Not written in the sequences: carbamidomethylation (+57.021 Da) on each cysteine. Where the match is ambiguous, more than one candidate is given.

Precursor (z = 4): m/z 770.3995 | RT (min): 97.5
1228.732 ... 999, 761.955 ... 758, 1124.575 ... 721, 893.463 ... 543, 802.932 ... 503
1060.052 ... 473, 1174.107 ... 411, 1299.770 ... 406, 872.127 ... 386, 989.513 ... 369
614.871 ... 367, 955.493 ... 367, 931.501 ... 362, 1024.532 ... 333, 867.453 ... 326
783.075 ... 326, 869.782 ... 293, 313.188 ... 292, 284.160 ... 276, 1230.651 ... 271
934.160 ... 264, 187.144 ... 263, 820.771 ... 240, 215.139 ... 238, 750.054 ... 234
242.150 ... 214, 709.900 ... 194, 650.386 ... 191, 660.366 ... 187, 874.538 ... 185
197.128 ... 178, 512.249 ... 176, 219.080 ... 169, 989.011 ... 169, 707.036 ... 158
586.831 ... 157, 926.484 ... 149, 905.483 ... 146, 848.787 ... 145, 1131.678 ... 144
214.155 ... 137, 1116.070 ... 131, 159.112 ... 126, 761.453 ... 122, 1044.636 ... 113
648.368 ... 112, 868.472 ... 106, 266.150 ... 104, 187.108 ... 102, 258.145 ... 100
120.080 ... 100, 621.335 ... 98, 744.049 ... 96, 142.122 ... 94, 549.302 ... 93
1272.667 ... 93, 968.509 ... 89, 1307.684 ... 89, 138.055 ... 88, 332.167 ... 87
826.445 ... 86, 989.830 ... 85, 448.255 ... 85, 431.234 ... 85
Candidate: LTSVAM(ox)LVEAADKEGEVFSGPVYLRPQR, good
Modifications: oxidation on M6
Chemical formula: C136H220N36O43S
Mass error: -5.4 ppm
Cleavages seen: 16 of 27
Precursor neutral mass: 3077.569 Da
Matched peaks:
- 120.080: imm F
- 159.112: int. SV-CO
- 187.108: int. SV
- 187.144: a2
- 197.128: b2-H2O
- 215.139: b2
- 219.080: int. AM(ox)
- 258.145: int. KE
- 284.160: b3-H2O
- 332.167: int. AM(ox)L
- 431.234: int. VAM(ox)L
- 586.831: y10^2
- 621.335: y16^3
- 660.366: y11^2
- 707.036: y19^3
- 709.900: y12^2
- 750.054: y20^3
- 783.075: y21^3
- 802.932: y14^2
- 820.771: y22^3
- 867.453: y15^2
- 869.782: y23^3
- 893.463: y24^3
- 926.484: y25^3
- 931.501: y16^2
- 955.493: y26^3
- 989.011: y17^2
- 989.513: y17^2 isotope
- 1024.532: y18^2
- 1060.052: y19^2
- 1116.070: y20-NH3^2
- 1124.575: y20^2
- 1174.107: y21^2
- 1230.651: y22^2
Probable co-eluting peptide: QLAPSGLLLVTGPFK/2 at m/z 770.96, with b2 242.150, b3 313.188, y4 448.255, y5 549.302, y6 648.368, y7 761.453, y8 874.538, y11 1131.678, y12 1228.732, y13 1299.770

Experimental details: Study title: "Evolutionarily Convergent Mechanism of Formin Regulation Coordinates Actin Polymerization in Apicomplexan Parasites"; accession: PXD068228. Source species: Toxoplasma gondii ME49. Conditions of this sample: strain: ME49; extract: in-gel tryptic digest. Protein digestion was performed with trypsin. Mass spectrometer used: Orbitrap Eclipse.